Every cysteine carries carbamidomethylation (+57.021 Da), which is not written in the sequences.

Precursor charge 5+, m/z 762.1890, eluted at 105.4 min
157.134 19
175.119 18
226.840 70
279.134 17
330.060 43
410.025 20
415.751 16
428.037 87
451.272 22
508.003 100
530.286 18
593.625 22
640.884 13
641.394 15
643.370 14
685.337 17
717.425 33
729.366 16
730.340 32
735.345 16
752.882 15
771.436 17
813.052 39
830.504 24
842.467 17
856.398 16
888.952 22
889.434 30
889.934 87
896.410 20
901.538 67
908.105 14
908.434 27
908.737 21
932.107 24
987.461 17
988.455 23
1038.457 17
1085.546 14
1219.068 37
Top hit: KTSSLSILAIAGVEPYQEKPGEEYMNEAQLAHFR
Reliability: highly likely
Mods: none
Monoisotopic mass: 3805.8985 Da
Matched intensity: 34%
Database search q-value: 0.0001
Source protein: RNA polymerase-binding transcription factor DksA (dksA, P0ABS3)
Protein positions: 8-41
Species: Escherichia coli
Measured neutral mass: 3805.909 Da
Order taken from the database: K1-I7, I10-A11, G12-E14, P15-K19, P20-M25, N26-E27, A31-F33
Labelled peaks:
175.119,y1
415.751,b8^2+
451.272,b9^2+
530.286,y4
643.370,y5
717.425,b7
771.436,y6
813.052,y20^3+
830.504,b8
842.467,y7
896.410,y15^2+
901.538,b9
908.105,y23^3+
908.434,y23^3+ 13C
1085.546,y9
1219.068,y20^2+

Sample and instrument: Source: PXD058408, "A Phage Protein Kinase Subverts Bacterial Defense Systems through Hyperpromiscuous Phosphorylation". Sample organism: Escherichia coli. Conditions of this sample: material: cells. enzyme=trypsin. The fragmentation method was HCD.